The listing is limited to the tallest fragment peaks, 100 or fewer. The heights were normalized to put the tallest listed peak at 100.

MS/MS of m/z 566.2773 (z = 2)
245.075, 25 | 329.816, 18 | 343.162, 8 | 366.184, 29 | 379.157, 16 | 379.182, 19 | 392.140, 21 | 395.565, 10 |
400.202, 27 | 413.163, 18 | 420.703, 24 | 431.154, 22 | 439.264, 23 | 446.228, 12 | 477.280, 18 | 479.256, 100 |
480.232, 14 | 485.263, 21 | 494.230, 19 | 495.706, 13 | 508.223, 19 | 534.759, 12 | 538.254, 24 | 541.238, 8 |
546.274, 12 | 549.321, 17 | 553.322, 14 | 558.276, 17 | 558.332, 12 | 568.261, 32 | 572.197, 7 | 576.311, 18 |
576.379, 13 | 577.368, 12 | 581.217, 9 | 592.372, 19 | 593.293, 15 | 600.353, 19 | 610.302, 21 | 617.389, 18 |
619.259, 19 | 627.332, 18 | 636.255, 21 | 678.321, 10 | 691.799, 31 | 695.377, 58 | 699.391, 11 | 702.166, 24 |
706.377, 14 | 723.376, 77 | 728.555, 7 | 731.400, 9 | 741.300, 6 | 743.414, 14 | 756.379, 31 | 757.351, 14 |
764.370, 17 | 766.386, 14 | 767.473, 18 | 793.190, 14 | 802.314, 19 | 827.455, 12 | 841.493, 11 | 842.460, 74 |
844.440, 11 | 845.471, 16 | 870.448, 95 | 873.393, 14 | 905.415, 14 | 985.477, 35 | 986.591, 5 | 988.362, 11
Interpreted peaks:
m/z 766.386: y(6)
m/z 366.184: b(3)
m/z 479.256: b(4)
m/z 576.311: b(5)
m/z 723.376: b(6)
m/z 870.448: b(7)
m/z 245.075: y(2)-NH3
m/z 392.140: y(3)-NH3
m/z 636.255: y(5)-NH3
Shortlist:
* LHDLPFFNE: probable, 95%
Modifications: none
Mass error: +0.3 ppm
Matched intensity: 26%
Bond coverage: 5 of 8
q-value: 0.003
Precursor neutral mass: 1130.540 Da

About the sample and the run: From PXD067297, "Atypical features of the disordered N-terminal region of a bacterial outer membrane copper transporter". This sample is of Caulobacter vibrioides NA1000 origin. Conditions of this sample: strain: NA1000; medium: PYE. Digested with trypsin. Spectra were acquired on timsTOF Pro.